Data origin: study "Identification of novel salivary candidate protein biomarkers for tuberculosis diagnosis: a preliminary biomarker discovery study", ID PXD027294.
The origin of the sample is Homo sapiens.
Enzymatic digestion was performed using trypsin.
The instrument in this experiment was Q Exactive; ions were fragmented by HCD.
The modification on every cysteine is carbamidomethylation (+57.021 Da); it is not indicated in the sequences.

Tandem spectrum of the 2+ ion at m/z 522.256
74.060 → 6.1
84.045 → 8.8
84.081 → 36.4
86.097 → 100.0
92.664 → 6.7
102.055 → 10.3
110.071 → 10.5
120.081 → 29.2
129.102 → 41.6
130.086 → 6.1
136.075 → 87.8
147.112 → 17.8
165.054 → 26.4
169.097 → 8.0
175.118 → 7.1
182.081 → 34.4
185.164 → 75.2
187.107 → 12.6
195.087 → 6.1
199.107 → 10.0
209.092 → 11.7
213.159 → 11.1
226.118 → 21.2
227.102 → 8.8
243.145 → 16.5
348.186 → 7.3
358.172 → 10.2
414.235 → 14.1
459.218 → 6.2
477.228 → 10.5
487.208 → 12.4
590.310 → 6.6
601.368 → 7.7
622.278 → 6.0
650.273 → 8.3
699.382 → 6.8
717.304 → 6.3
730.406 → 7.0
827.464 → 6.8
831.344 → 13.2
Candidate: VINKDEYY
ID confidence: about even, 40%
Lower-ranked matches: none found
Peak identities:
182.081: y1
717.304: y5
831.344: y6
213.159: b2
185.164: a2
243.145: NK internal
358.172: NKD internal
84.045: immonium E-H2O
84.081: immonium K-NH3
86.097: immonium L/I
102.055: immonium E
136.075: immonium Y